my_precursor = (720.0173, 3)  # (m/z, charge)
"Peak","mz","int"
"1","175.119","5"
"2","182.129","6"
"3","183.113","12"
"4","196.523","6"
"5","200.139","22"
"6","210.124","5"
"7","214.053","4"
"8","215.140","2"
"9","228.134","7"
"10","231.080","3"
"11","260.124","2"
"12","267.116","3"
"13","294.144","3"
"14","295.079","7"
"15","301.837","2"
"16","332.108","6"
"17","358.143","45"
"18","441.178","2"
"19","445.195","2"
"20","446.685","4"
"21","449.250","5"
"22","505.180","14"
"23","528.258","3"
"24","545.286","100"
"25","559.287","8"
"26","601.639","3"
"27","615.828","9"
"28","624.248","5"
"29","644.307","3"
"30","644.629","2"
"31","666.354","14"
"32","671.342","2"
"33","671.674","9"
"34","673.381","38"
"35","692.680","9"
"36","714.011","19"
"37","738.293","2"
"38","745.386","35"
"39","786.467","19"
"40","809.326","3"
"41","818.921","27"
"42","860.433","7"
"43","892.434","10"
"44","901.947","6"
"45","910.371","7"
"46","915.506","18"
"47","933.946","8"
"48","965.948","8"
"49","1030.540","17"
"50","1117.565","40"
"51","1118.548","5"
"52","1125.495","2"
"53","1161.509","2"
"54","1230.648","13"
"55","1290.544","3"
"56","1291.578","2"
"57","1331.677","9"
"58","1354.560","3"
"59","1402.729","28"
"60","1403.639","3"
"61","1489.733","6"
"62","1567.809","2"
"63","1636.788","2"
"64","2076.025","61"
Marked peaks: 175.12 -> y1, 200.14 -> a2, 210.12 -> b2-H2O, 215.14 -> int(TL), 228.13 -> b2, 260.12 -> int(SAT), 295.08 -> int(M(ox)M(ox)), 332.11 -> int(SDE), 358.14 -> b3-NH3, 445.20 -> int(LSDE), 449.25 -> y7-H2O++, 505.18 -> b4-NH3, 528.26 -> y4-NH3, 545.29 -> y4, 559.29 -> y9++, 615.83 -> y10++, 644.31 -> y16+++, 666.35 -> y11++, 673.38 -> y5, 714.01 -> parent-H2O+++, 738.29 -> b6-H2O, 745.39 -> y13++, 786.47 -> y6, 809.33 -> b7-H2O, 818.92 -> y14++, 892.43 -> y15++, 910.37 -> b8-H2O, 915.51 -> y7, 965.95 -> y16++, 1030.54 -> y8, 1117.57 -> y9, 1230.65 -> y10, 1354.56 -> b12-H2O, 1402.73 -> y12
Possible peptides: {"QVM(ox)M(ox)FSATLSDEIKPIC(cam)R": "confident"}
Theoretical neutral mass: 2157.0268 Da
Backbone bonds with an ion: 14 of 17
From protein: ATP-dependent RNA helicase SUB2 (SMACR_05233, A0A8S8ZT97)
Residues: 230-247
Protein's organism: Sordaria macrospora

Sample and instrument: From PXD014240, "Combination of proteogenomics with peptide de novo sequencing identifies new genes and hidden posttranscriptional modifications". Origin (species): Sordaria macrospora. Protein cleavage by trypsin.